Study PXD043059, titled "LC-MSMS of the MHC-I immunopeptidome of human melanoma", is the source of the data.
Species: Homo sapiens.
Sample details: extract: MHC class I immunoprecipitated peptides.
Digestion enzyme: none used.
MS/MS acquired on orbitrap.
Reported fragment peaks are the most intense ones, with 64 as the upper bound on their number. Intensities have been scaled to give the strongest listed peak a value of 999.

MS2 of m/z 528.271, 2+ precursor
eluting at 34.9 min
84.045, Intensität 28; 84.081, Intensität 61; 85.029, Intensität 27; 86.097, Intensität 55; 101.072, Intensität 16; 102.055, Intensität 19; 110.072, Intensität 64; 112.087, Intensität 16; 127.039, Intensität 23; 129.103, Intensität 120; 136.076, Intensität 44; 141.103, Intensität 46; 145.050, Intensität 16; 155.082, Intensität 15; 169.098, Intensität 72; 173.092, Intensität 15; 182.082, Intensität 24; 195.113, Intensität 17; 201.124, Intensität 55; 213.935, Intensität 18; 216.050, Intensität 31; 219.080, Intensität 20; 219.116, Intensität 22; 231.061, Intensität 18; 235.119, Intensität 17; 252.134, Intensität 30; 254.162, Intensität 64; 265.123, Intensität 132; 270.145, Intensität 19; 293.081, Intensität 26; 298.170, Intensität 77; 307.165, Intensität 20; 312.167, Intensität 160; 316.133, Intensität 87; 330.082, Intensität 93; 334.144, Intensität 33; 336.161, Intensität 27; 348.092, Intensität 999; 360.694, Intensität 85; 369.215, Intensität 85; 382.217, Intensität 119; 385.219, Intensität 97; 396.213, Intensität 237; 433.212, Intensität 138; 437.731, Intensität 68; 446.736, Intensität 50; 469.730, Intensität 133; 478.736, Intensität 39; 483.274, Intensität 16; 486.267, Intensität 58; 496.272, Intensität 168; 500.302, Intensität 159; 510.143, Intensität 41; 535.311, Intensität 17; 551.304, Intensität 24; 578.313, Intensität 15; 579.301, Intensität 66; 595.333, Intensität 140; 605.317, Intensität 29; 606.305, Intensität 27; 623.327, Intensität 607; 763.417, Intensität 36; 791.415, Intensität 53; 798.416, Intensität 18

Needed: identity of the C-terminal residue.
It is valine (V).

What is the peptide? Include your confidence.
RLDTHPAM(+15.99)V
ID confidence: almost certain
Alternatives: -

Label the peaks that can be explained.
86.097 [Imm-L/I], 110.072 [Imm-H], 112.087 [Imm-R-17], 201.124 [y(2)-64], 265.123 [y(2)], 312.167 [b(5)^2], 316.133 [int. PAM(+15.99)], 336.161 [y(3)], 360.694 [b(6)^2], 369.215 [y(4)-64], 385.219 [b(3)], 396.213 [b(7)^2], 433.212 [y(4)], 469.730 [b(8)^2], 486.267 [b(4)], 496.272 [precursor-64^2], 595.333 [a(5)], 605.317 [b(5)-18], 606.305 [b(5)-17], 623.327 [b(5)], 791.415 [b(7)]

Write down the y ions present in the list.
y2, y3 and y4.